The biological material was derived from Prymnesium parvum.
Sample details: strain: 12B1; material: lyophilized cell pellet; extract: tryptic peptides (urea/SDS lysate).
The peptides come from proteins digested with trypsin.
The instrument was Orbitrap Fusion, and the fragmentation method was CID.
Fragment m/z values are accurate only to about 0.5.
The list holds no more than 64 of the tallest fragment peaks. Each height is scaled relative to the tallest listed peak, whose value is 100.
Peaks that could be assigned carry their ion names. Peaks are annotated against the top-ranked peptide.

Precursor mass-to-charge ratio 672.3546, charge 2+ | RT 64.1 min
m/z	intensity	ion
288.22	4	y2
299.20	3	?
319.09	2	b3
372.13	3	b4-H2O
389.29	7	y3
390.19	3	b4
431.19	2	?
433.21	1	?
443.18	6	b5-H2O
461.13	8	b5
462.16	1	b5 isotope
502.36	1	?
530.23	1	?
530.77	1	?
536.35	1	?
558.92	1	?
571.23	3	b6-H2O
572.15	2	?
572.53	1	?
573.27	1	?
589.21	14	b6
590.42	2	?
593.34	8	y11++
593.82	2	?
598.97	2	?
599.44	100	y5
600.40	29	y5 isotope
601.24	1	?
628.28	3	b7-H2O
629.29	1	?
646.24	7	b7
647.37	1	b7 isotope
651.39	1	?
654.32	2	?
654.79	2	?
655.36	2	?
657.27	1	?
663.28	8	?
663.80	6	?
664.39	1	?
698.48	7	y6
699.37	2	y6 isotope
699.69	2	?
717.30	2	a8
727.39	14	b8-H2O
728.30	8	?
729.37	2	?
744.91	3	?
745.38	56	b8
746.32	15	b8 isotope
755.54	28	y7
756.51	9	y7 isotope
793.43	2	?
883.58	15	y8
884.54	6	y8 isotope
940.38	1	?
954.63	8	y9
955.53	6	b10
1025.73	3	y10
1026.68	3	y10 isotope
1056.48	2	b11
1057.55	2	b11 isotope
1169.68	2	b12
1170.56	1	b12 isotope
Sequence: SAC[Carbamidomethyl]AAQGVPLTLR - 99%
PTMs: carbamidomethylation on C3
Precursor mass error: -6.0 ppm
Protein: S-formylglutathione hydrolase (AB1Y20_017580, A0AB34JN16)
Species: Prymnesium parvum
Measured neutral mass: 1342.695 Da
Order not fixed by the main ion series: S1-A2, P9-L10